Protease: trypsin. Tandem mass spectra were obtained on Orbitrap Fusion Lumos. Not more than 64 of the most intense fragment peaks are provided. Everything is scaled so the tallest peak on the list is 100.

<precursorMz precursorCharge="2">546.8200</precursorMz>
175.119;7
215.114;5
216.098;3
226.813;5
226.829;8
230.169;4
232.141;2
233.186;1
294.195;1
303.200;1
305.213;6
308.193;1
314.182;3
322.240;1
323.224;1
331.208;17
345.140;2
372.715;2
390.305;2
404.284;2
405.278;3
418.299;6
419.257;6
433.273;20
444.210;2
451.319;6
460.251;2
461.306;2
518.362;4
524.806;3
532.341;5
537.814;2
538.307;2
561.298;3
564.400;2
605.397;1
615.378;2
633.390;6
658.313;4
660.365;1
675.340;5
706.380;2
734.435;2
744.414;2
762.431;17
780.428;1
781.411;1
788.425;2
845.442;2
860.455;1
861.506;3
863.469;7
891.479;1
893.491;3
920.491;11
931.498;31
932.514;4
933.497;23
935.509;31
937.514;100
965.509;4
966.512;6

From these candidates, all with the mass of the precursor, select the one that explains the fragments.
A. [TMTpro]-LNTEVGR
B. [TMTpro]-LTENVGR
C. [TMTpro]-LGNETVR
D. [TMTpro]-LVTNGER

Which one? A, [TMTpro]-LNTEVGR. Ion matches (b and y): 11 for A, 7 for B, 3 for C and 3 for D.

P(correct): 99%
Explained peaks: 175.119 = y1; 232.141 = y2; 331.208 = y3; 460.251 = y4; 561.298 = y5; 675.340 = y6; 418.299 = b1; 532.341 = b2; 633.390 = b3; 762.431 = b4; 861.506 = b5; 215.114 = y2-NH3; 314.182 = y3-NH3; 658.313 = y6-NH3; 615.378 = b3-H2O; 744.414 = b4-H2O; 390.305 = a1; 605.397 = a3; 734.435 = a4; 537.814 = precursor-H2O++; 538.307 = precursor-NH3++; 345.140 = internal-NTE; 444.210 = internal-NTEV; 305.213 = whole tag